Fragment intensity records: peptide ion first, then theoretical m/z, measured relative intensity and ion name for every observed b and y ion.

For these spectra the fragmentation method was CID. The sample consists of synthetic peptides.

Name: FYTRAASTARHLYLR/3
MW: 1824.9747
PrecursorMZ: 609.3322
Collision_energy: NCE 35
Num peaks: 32
175.119 8 y1
284.648 4 b4++
288.203 4 y2
311.139 5 b2
351.208 15 y5++
355.685 1 b6++
399.201 1 b7++
412.187 3 b3
429.259 3 y6++
451.266 29 y3
464.777 10 y7++
485.243 2 b9++
515.301 3 y8++
558.817 12 y9++
563.294 77 b10++
564.350 60 y4
568.288 13 b4
629.854 45 y11++
631.823 19 b11++
639.325 2 b5
688.365 27 b12++
701.409 100 y5
710.362 9 b6
758.429 4 y13++
769.897 67 b13++
797.394 9 b7
826.439 88 b14++
839.960 1 y14++
857.510 1 y6
898.442 8 b8
969.479 14 b9
1125.580 2 b10

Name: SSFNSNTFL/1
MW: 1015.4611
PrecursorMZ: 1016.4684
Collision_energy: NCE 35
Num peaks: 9
436.183 8 b4
494.261 4 y4
523.215 8 b5
581.293 6 y5
637.258 15 b6
695.336 15 y6
738.305 81 b7
842.404 29 y7
885.374 100 b8

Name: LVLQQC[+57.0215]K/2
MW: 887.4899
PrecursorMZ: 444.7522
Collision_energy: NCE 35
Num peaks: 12
213.160 27 b2
307.143 3 y2
326.244 4 b3
338.676 17 y5++
388.210 2 y6++
435.202 8 y3
454.302 1 b4
563.261 15 y4
582.361 2 b5
676.345 100 y5
742.392 2 b6
775.413 3 y6

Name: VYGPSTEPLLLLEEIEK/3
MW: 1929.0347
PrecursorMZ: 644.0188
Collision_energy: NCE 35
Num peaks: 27
259.645 3 y4++
263.139 3 b2
276.155 8 y2
324.166 2 y5++
380.708 8 y6++
389.239 9 y3
437.250 38 y7++
493.792 29 y8++
504.245 3 b5
518.282 21 y4
550.334 3 y9++
598.860 18 y10++
605.293 5 b6
647.325 5 y5
663.382 5 y11++
713.906 2 y12++
734.336 8 b7
760.409 100 y6
805.948 5 y14++
831.388 3 b8
834.459 18 y15++
873.493 50 y7
915.990 3 y16++
944.472 17 b9
986.577 9 y8
1057.556 30 b10
1170.641 12 b11

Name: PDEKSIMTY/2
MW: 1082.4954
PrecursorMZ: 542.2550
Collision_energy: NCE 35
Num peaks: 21
182.081 48 y1
213.087 14 b2
235.616 4 b4++
279.132 9 b5++
283.129 75 y2
342.130 16 b3
371.694 1 y6++
401.194 2 b7++
414.169 53 y3
436.215 1 y7++
451.718 55 b8++
470.225 16 b4
527.253 7 y4
557.257 4 b5
614.285 2 y5
670.341 29 b6
742.380 12 y6
801.381 100 b7
871.423 27 y7
902.429 69 b8
986.450 19 y8

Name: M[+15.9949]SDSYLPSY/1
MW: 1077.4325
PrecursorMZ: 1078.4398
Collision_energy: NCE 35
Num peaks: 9
350.102 4 b3
366.166 8 y3
437.134 1 b4
479.250 13 y4
600.197 6 b5
642.313 1 y5
713.281 100 b6
810.334 2 b7
897.366 9 b8

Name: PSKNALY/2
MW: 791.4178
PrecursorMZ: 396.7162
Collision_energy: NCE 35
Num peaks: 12
182.081 80 y1
185.092 10 b2
249.637 1 b5++
295.165 12 y2
306.179 80 b6++
313.187 10 b3
427.230 11 b4
480.245 3 y4
498.267 11 b5
608.340 17 y5
611.351 100 b6
695.372 36 y6

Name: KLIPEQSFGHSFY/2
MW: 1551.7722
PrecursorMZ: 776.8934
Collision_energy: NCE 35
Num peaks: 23
329.150 2 y2
355.270 26 b3
553.241 3 y4
569.306 12 b10++
581.366 5 b5
599.762 5 y10++
610.262 5 y5
612.822 26 b11++
656.304 6 y11++
686.356 38 b12++
709.424 5 b6
757.330 3 y6
796.456 2 b7
844.362 6 y7
943.525 7 b8
972.421 3 y8
1000.546 7 b9
1101.464 2 y9
1137.605 12 b10
1198.516 100 y10
1224.637 3 b11
1311.600 7 y11
1424.684 4 y12

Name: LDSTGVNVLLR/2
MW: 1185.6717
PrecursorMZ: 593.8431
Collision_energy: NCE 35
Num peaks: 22
175.119 3 y1
229.118 14 b2
288.203 11 y2
316.150 4 b3
401.287 22 y3
417.198 8 b4
436.272 3 y8++
474.219 4 b5
479.788 35 y9++
500.355 8 y4
537.301 11 y10++
573.288 19 b6
614.398 53 y5
687.331 3 b7
713.467 17 y6
770.488 100 y7
786.399 6 b8
871.536 17 y8
899.483 4 b9
958.568 24 y9
1012.567 4 b10
1073.595 4 y10

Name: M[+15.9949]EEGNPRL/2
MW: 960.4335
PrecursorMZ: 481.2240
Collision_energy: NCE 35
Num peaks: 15
250.153 1 y4++
277.085 39 b2
278.664 1 y5++
288.203 5 y2
343.185 2 y6++
385.256 100 y3
406.128 45 b3
407.706 9 y7++
415.677 42 b7++
463.149 66 b4
499.299 24 y4
556.320 87 y5
577.192 28 b5
685.363 96 y6
814.405 100 y7